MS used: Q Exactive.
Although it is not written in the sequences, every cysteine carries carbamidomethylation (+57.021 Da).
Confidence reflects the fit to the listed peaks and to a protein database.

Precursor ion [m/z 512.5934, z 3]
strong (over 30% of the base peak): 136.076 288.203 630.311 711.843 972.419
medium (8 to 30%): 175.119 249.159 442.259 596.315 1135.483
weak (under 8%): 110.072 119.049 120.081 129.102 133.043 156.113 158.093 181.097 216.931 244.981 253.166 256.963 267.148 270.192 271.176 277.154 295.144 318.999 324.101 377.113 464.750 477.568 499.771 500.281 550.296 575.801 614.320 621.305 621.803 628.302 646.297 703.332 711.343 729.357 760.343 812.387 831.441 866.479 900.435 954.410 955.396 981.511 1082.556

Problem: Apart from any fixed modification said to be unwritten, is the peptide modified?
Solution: No modifications to list.

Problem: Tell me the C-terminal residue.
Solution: Arginine, symbol R.

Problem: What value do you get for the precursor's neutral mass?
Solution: 1534.758 Da, calculated as (m/z − 1.00728) × 3.

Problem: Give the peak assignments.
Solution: 288.203 is y2 | 630.311 is y10^2+ | 136.076 is imm Y | 711.843 is y11^2+ | 249.159 is a2 | 442.259 is y7^2+ | 596.315 is y5-H2O | 175.119 is y1 | 550.296 is y9^2+ | 133.043 is imm C(cam) | 277.154 is b2 | 500.281 is y4 | 271.176 is y2-NH3 | 614.320 is y5 | 377.113 is int. CTD | 1082.556 is y9-NH3 | 981.511 is y8-NH3 | 324.101 is int. YC | 703.332 is y11-NH3^2+ | 158.093 is y1-NH3 | 621.803 is y10-NH3^2+ | 499.771 is y8^2+ | 866.479 is y7-NH3 | 621.305 is y10-H2O^2+ | 270.192 is y2-H2O

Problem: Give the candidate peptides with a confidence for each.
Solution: IYCTDLRNPDIR
Confidence: 99%
Could also be: none in contention

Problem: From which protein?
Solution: WD repeat-containing protein 48 (WDR48, Q8TAF3), residues 276 to 287.

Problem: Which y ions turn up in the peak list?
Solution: y1, y2, y4, y5, y7, y8, y9, y10 and y11.

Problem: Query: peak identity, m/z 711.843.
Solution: m/z 711.843 is y11^2+: the last 11 residues (YCTDLRNPDIR), charge 2+.

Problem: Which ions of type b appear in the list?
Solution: b2.